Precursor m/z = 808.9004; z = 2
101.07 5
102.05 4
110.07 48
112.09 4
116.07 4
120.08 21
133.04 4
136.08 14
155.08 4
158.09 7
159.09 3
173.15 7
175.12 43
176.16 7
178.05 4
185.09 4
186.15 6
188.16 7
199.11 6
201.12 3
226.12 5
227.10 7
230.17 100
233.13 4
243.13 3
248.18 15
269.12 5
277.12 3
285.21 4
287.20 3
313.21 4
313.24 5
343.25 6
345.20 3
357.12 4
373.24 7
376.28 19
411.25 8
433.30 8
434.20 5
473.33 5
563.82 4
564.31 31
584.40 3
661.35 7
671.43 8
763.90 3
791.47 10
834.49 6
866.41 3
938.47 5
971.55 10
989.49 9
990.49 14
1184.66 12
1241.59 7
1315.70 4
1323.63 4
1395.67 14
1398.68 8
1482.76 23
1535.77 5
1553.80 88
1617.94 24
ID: [TMT6plex]-M[Oxidation]NSFVNDIFER
ID confidence: 0.45
Competing matches: none
Precursor neutral mass: 1615.786 Da
Explained peaks: whole tag = 230.17, y1 = 175.12, y4 = 564.31, imm(F) = 120.08, b7-CH4SO = 989.49, y1-NH3 = 158.09, b4-CH4SO = 661.35, y3-NH3 = 434.20, b6 = 938.47, imm(R-NH3) = 112.09, imm(E) = 102.05

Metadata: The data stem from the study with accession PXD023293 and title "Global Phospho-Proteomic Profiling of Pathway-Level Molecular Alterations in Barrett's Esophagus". Biological source: Homo sapiens. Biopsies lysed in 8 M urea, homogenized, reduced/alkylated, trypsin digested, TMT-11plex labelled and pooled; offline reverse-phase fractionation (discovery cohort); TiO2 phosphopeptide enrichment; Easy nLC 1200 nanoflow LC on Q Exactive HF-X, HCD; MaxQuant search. Sample conditions: material: esophageal biopsy; multiplexed: Barrett's esophagus, paired adjacent normal and non-Barrett's control biopsies. enzyme=trypsin. The measurements were made on Q Exactive HF-X. Note that fragments of known charge are reported as if singly charged.